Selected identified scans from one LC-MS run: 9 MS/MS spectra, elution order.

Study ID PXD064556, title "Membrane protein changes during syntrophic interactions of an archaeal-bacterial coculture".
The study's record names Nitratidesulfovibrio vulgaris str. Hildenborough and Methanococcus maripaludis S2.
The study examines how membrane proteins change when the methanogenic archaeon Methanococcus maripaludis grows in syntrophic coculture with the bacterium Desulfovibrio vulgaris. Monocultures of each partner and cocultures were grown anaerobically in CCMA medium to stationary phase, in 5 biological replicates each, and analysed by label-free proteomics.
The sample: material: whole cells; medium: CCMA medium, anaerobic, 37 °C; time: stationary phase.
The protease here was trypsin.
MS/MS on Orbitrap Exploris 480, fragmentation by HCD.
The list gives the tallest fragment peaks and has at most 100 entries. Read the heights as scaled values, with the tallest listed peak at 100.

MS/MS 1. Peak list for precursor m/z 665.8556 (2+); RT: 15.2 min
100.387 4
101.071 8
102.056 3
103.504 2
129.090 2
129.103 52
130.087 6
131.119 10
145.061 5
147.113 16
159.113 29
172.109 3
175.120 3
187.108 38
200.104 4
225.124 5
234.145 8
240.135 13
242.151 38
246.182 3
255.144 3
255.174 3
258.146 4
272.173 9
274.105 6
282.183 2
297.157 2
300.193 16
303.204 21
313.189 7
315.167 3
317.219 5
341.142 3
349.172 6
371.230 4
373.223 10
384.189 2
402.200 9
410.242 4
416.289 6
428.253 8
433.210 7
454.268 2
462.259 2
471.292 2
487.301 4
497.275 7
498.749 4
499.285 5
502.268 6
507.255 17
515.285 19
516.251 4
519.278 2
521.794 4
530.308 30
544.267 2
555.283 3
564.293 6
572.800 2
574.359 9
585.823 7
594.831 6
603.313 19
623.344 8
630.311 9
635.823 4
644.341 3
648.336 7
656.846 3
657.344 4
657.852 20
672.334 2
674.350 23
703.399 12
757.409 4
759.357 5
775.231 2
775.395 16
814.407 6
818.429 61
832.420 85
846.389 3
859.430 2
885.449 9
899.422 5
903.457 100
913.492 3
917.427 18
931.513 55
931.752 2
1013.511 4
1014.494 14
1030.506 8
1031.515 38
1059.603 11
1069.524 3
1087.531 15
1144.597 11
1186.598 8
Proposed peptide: SVLQAGTATETPR [0.99]
Intensity explained: 49%
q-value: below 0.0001
Species: Nitratidesulfovibrio vulgaris
Neutral mass: 1329.697 Da
Fragment matches:
ion	m/z
y9	903.457
y8	832.420
int(LQ)	242.151
y10	1031.515
b2	187.108
a2	159.113
y6	674.350
y5	603.313
y10-H2O(2+)	507.255
b3	300.193
y7	775.395
y10-NH3	1014.494
y11	1144.597
y3	373.223
y2	272.173
y9-H2O	885.449
b4	428.253
immonium Q	101.071
int(LQA)	313.189
y4	502.268
y8-H2O	814.407
y11-NH3(2+)	564.293
b5	499.285
parent-H2O(2+) 13C	657.344
y10-H2O	1013.511
int(QA)	200.104
b4-H2O	410.242
immonium E	102.056
int(QA-CO)	172.109
y2-NH3	255.144
parent-H2O(2+)	656.846
y1	175.120
y11(2+)	572.800
b3-H2O	282.183
a5	471.292

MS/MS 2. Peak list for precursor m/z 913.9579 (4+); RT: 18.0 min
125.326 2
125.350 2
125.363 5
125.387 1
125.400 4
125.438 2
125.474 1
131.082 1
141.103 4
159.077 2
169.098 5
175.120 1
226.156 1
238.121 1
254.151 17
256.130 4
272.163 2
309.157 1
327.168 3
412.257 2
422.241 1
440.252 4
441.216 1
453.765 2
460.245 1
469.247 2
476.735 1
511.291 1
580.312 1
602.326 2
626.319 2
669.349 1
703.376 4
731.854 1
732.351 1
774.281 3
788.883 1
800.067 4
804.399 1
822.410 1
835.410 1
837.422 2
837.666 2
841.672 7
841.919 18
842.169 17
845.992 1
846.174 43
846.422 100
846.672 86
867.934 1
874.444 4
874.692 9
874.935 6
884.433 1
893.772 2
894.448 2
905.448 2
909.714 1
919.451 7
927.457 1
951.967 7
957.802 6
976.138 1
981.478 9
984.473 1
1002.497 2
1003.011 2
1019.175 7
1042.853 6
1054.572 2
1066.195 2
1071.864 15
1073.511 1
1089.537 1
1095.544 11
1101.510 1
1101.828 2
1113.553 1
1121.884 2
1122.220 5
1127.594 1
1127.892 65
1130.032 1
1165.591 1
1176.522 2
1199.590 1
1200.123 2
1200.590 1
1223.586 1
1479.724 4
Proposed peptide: GTIPASALADSAAEPAPERRPDQPESTPHTTASPAR [0.90]
Intensity explained: 61%
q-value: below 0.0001
Species: Nitratidesulfovibrio vulgaris
Neutral mass: 3651.802 Da
Fragment matches:
ion	m/z
y16(2+)	846.422
y33(3+)	1127.892
y33(4+)	846.174
b3-H2O	254.151
y31(3+)	1071.864
y32(3+)	1095.544
y28(3+)	981.478
y34(4+) 13C	874.692
y26(3+)	919.451
y29(3+)	1019.175
y27(3+)	957.802
y30(3+)	1042.853
b5	440.252
int(PAS)	256.130
y22(3+)	800.067
y7	703.376
y34(4+)	874.444
y14	1479.724
int(PASA)	327.168
y9(2+)	469.247
y6	602.326
a5	412.257
b19-H2O(2+)	894.448
y18(2+)	1002.497
b2	159.077
b3	272.163
b24(2+)	1200.123
parent-NH3(4+)	909.714
int(PASALA)	511.291
y22(2+)	1199.590
b7-H2O	580.312
y9-H2O(2+)	460.245
y34(3+)	1165.591
y1	175.120
y8-H2O	822.410
int(PAS-H2O)	238.121
y14-NH3(2+) 13C	732.351
y14-NH3(2+)	731.854
b5-H2O	422.241
a2	131.082
y15-H2O(2+)	788.883

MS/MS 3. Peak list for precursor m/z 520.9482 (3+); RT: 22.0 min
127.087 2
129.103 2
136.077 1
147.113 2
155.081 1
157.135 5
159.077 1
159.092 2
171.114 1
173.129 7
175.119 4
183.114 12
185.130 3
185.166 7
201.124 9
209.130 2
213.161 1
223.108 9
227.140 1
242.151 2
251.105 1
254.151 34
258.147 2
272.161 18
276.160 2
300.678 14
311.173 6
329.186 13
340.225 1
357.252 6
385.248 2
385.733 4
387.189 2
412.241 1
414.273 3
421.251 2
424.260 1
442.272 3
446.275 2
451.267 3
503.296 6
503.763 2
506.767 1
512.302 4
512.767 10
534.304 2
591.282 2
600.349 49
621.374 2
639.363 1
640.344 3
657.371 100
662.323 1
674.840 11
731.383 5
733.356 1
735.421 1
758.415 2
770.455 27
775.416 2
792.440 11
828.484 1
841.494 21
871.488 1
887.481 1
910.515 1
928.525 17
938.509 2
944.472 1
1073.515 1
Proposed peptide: VLYRAPGAAAWEEK [0.90]
Intensity explained: 9%
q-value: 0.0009
Species: Nitratidesulfovibrio vulgaris
Neutral mass: 1559.823 Da
Fragment matches:
ion	m/z
y12(2+)	674.840
a2	185.166
y13(2+)	731.383
y1-H2O	129.103
y2	276.160
y1	147.113
y3-H2O	387.189
y2-H2O	258.147
y4	591.282
immonium W	159.092
y6	733.356
immonium Y	136.077
b8	828.484
b2	213.161
y5	662.323
Probable second peptide in the scan: LSALGPGGLTR (2+, m/z 521.31): y1 175.119, b2 201.124, b3 272.161, b4 385.248, b5 442.272, y4 446.275, y5 503.296, y6 600.349, y7 657.371, y8 770.455, y9 841.494, y10 928.525

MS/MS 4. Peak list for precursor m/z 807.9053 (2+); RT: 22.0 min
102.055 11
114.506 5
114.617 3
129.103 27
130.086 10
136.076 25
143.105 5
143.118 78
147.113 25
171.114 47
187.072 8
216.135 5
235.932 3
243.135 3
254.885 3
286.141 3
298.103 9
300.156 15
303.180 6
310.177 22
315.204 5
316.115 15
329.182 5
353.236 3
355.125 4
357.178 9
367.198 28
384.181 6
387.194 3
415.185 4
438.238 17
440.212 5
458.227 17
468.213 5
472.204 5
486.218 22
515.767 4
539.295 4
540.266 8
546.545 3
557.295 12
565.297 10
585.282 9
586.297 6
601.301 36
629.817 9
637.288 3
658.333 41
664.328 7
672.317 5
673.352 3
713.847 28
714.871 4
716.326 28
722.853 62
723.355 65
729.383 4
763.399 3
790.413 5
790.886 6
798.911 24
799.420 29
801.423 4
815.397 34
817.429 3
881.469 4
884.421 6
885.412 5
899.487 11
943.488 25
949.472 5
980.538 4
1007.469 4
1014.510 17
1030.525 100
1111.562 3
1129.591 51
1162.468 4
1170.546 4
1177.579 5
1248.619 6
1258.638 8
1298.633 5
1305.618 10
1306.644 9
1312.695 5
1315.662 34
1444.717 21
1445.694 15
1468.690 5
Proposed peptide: GIEGEVSKVDYAGYK [0.99]
Intensity explained: 86%
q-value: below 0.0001
Species: Methanococcus maripaludis
Neutral mass: 1613.796 Da
Fragment matches:
ion	m/z
y9	1030.525
a2	143.118
y13(2+) 13C	723.355
y13(2+)	722.853
y10	1129.591
b2	171.114
y12(2+)	658.333
y5	601.301
y12	1315.662
y7	815.397
parent-H2O(2+) 13C	799.420
y6	716.326
y3	367.198
y13-H2O(2+)	713.847
y1-H2O	129.103
y1	147.113
y8	943.488
immonium Y	136.076
parent-H2O(2+)	798.911
y2	310.177
b5	486.218
y13	1444.717
y4	438.238
b10	1014.510
a5	458.227
int(EGE)	316.115
b3	300.156
a6	557.295
immonium E	102.055
b9	899.487
b13	1305.618
y1-NH3	130.086
y10(2+)	565.297
y11(2+)	629.817
b4	357.178
int(EGE-H2O)	298.103
b6	585.282
y11	1258.638
int(EG)	187.072
b12	1248.619
b7	672.317
b11	1177.579
int(SK)	216.135
y12-NH3	1298.633
a4	329.182
int(VSK)	315.204
b14	1468.690
b5-H2O	468.213
y9(2+)	515.767
int(EGEV)	415.185
b9-H2O	881.469
int(GEV)	286.141
int(IE)	243.135

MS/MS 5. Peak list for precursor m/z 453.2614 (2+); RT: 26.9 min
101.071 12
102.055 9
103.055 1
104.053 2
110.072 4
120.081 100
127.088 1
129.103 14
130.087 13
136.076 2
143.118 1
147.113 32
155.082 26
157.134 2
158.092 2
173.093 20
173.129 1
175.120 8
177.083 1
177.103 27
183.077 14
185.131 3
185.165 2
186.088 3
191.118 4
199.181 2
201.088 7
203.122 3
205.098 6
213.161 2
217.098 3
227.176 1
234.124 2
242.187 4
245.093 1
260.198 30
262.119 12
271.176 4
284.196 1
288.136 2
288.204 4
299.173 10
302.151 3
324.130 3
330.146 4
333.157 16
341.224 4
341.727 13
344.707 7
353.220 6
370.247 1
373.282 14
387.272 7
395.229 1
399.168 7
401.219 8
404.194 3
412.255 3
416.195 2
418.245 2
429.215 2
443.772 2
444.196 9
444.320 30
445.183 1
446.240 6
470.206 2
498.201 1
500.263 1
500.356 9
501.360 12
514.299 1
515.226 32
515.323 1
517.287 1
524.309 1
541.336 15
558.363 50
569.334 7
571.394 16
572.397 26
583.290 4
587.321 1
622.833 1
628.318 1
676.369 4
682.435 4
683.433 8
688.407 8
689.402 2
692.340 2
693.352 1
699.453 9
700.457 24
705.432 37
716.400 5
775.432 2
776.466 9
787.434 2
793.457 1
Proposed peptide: EAFNALLK [0.99]
Intensity explained: 58%
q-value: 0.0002
Species: Nitratidesulfovibrio vulgaris
Neutral mass: 904.508 Da
Fragment matches:
ion	m/z
immonium F	120.081
y5	558.363
y6	705.432
b5-H2O	515.226
y1	147.113
y2	260.198
y4	444.320
a2	173.093
y5-NH3	541.336
y1-H2O	129.103
y3	373.282
b2-H2O	183.077
y1-NH3	130.087
int(FN)	262.119
int(NAL)	299.173
a1	102.055
y7	776.466
y6-NH3	688.407
b2	201.088
y6-NH3(2+)	344.707
y6(2+)	353.220
int(FNAL)	446.240
b3-H2O	330.146
y2-H2O	242.187
int(AL)	185.131
int(NA)	186.088
int(NALL)	412.255
int(LL-CO)	199.181
int(AL-CO)	157.134
int(FN-CO)	234.124
int(NA-CO)	158.092
int(LL)	227.176
Probable second peptide in the scan: GFQAIVIR (2+, m/z 452.28): y1 175.120, b2 205.098, y2 288.204, b3 333.157, y3 387.272, b4 404.194, y4 500.356, y5 571.394, y6 699.453

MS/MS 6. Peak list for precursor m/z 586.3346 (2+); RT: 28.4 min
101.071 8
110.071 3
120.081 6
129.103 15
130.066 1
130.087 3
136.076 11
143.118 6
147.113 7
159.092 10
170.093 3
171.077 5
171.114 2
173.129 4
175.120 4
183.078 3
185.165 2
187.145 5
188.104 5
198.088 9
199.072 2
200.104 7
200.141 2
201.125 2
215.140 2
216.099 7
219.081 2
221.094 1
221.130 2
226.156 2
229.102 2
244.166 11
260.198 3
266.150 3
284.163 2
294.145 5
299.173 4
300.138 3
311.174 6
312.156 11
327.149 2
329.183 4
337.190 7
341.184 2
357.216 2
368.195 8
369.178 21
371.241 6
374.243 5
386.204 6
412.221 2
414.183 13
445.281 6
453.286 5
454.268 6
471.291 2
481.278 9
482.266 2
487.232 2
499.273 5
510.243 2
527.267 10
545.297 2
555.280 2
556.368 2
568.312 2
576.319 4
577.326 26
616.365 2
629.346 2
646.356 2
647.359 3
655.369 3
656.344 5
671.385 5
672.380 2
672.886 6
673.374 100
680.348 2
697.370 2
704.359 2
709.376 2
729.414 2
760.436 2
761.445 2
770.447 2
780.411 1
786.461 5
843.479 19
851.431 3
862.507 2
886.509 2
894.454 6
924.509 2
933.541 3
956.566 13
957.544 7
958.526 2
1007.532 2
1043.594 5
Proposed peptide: QSLGIPMANIK [0.99]
Intensity explained: 66%
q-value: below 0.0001
Species: Methanococcus maripaludis
Neutral mass: 1170.655 Da
Fragment matches:
ion	m/z
y6	673.374
parent-H2O(2+)	577.326
b4-NH3	369.178
y8	843.479
y1-H2O	129.103
int(PMAN)	414.183
y9	956.566
b3-NH3	312.156
int(PMANI)	527.267
b5-H2O	481.278
b2-H2O	198.088
b4-H2O	368.195
a1	101.071
b2	216.099
y6(2+)	337.190
y1	147.113
y4	445.281
b9-H2O	894.454
b3-H2O	311.174
b4	386.204
int(LG-CO)	143.118
y6-NH3	656.344
a2	188.104
y3	374.243
y10	1043.594
y7	786.461
b3	329.183
y5	576.319
int(ANI)	299.173
int(SL-CO)	173.129
y1-NH3	130.087
y2	260.198
int(PMA)	300.138
int(SL)	201.125
b7-H2O	709.376
b10-H2O	1007.532
b2-NH3	199.072
int(LG)	171.114
b5-NH3	482.266
int(PM)	229.102
y3-NH3	357.216
b8-H2O	780.411

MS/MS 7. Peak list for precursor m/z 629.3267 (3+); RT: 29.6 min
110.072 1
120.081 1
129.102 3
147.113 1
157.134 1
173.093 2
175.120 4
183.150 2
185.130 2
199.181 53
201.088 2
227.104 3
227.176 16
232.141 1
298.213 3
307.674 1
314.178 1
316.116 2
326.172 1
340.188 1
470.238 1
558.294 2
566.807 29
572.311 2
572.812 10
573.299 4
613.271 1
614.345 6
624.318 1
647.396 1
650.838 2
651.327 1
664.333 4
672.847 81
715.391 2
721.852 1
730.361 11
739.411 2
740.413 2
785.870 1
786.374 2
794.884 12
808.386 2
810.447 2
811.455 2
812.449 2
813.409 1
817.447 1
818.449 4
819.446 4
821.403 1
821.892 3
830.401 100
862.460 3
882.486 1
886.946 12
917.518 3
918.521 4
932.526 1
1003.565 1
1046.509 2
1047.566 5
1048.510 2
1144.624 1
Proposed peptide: LIAEDPDNRFTPWVGR [0.99]
Intensity explained: 82%
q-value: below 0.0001
Species: Nitratidesulfovibrio vulgaris
Neutral mass: 1884.958 Da
Fragment matches:
ion	m/z
y14(2+)	830.401
y11(2+)	672.847
a2	199.181
y9(2+)	566.807
b2	227.176
y13(2+)	794.884
y15(2+)	886.946
y12(2+)	730.361
y5	614.345
y11-NH3(2+)	664.333
y1	175.120
y14-NH3(2+)	821.892
b3	298.213
y7	862.460
int(AED)	316.116
int(AE)	201.088
y13-NH3(2+)	786.374
y9-NH3(2+)	558.294
int(AE-CO)	173.093
y6	715.391
int(IA)	185.130
y12-NH3(2+)	721.852
immonium F	120.081
y14-H2O(2+)	821.403
y2	232.141
y13-H2O(2+)	785.870
y10(2+)	624.318
int(IA-CO)	157.134
y5(2+)	307.674

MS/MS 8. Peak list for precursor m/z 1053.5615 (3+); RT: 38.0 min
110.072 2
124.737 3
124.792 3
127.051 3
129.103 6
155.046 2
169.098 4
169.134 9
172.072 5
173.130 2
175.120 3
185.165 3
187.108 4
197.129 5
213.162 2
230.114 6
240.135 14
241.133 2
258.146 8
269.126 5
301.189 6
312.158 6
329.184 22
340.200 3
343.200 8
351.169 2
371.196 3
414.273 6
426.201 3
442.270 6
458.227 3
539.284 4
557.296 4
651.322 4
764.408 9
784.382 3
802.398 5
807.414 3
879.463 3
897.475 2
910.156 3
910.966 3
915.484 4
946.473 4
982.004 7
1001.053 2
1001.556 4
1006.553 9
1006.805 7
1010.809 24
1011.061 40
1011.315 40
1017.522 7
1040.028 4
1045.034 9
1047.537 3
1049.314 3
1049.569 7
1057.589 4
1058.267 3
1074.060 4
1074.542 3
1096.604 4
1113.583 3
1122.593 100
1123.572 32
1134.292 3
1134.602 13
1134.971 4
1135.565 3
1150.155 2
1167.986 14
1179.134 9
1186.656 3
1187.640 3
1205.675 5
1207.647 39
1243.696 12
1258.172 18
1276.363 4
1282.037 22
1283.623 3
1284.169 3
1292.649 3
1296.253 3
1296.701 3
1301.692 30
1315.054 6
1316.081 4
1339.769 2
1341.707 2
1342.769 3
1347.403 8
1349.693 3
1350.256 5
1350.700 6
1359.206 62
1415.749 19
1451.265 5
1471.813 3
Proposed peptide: VSAAIDSTGLPLAAARPFAGGTPASDIAGSFGGR [0.90]
Intensity explained: 52%
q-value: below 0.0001
Species: Nitratidesulfovibrio vulgaris
Neutral mass: 3157.663 Da
Fragment matches:
ion	m/z
y24(2+)	1122.593
y29(2+)	1359.206
y26(2+)	1207.647
y28(2+)	1301.692
b4	329.184
y30(2+)	1415.749
y27(2+)	1258.172
b3-H2O	240.135
y25(2+)	1179.134
y8	764.408
int(SAAI)	343.200
b3	258.146
y22(2+)	1017.522
y21(2+)	982.004
y29-NH3(2+)	1350.700
b5	442.270
int(SAA)	230.114
a4	301.189
a5	414.273
b9	802.398
y31(2+)	1451.265
b6	557.296
y23(2+)	1074.060
b2	187.108
y20(2+)	946.473
b6-H2O	539.284
y7	651.322
b2-H2O	169.098
b10	915.484
parent-H2O(3+)	1047.537
y1	175.120
y17(2+)	784.382
y24-H2O(2+)	1113.583
y28-H2O(2+)	1292.649
int(AAID)	371.196
y19(2+)	910.966
b10-H2O	897.475

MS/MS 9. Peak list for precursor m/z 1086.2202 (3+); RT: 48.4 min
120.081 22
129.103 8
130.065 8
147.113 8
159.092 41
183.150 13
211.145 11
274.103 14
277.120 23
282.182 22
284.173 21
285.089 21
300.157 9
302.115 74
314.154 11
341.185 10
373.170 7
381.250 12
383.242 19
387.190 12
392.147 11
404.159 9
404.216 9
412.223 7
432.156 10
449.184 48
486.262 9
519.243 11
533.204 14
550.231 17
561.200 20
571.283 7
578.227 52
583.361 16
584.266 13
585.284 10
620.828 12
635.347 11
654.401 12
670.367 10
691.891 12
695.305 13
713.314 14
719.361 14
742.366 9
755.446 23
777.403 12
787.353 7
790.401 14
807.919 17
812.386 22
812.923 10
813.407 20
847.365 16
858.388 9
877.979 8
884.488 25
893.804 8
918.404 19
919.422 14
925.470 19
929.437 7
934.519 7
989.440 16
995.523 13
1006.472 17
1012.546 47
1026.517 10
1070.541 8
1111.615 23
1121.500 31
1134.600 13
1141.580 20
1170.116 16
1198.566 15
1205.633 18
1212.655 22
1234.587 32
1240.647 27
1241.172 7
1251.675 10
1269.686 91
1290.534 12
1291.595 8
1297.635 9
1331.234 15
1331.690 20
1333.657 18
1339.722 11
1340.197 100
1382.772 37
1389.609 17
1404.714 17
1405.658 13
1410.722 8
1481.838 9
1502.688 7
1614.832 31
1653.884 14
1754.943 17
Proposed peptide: WDFEPTAAAGDEVITGDVIGTVQETASIVHK [0.90]
Intensity explained: 59%
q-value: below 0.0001
Species: Methanococcus maripaludis
Neutral mass: 3255.639 Da
Fragment matches:
ion	m/z
y27(2+)	1340.197
y12	1269.686
b2	302.115
b4	578.227
b3	449.184
y9	1012.546
immonium W	159.092
y13	1382.772
y8	884.488
int(FE)	277.120
y7	755.446
y10	1111.615
y11	1212.655
immonium F	120.081
y2	284.173
y27-NH3(2+)	1331.690
b8	918.404
y3	383.242
y24(2+)	1205.633
b13	1389.609
y28(2+)	1404.714
y17	1754.943
a4	550.231
b7	847.365
y23(2+)	1170.116
b9	989.440
y5	583.361
int(TGD)	274.103
y16	1653.884
y22(2+)	1134.600
y9-NH3	995.523
b12	1290.534
y6	654.401
int(ITGD)	387.190
y13(2+)	691.891
int(DFE)	392.147
y12(2+)	635.347
y12-H2O	1251.675
int(PTAA)	341.185
y14	1481.838
y1-H2O	129.103
y1	147.113
y17(2+)	877.979
int(PTAAA)	412.223
b14	1502.688
y18(2+)	934.519